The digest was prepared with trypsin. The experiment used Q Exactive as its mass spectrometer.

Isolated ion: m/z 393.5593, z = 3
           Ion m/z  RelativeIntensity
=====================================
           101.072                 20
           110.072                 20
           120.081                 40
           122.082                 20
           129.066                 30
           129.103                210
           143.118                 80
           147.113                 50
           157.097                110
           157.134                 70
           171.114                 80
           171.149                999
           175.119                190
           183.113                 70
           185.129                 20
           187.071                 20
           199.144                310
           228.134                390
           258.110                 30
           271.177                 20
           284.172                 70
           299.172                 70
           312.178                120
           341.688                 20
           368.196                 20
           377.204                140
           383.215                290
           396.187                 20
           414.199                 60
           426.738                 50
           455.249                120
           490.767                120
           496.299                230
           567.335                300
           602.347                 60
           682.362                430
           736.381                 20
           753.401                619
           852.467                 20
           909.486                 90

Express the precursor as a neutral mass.
1177.656 Da, the result of (m/z minus 1.00728) times 3.

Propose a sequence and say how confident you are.
VVAGVAN[+0.9840]ALAHR, secure, 99%

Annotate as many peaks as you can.
int. AG-28 at 101.072, imm H at 110.072, int. AG at 129.066, int. GV-28 at 129.103, int. VA-28 at 143.118, int. GV at 157.097, int. AL-28 at 157.134, int. VA at 171.114, a2 at 171.149, y1 at 175.119, int. AL at 185.129, int. AN[+0.9840] at 187.071, b2 at 199.144, int. VAG at 228.134, int. AN[+0.9840]A at 258.110, y5^2 at 284.172, int. AGVA at 299.172, y2 at 312.178, y6^2 at 341.688, y7^2 at 377.204, y3 at 383.215, y8^2 at 426.738, y9^2 at 455.249, y10^2 at 490.767, y4 at 496.299, y5 at 567.335, y6 at 682.362, y7-17 at 736.381, y7 at 753.401, y8 at 852.467, y9 at 909.486

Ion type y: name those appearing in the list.
y1, y2, y3, y4, y5, y6, y7, y8, y9 and y10.

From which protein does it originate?
Hemoglobin subunit beta (HBB, P02070, Bos taurus), residues 132 to 143.

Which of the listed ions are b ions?
b2.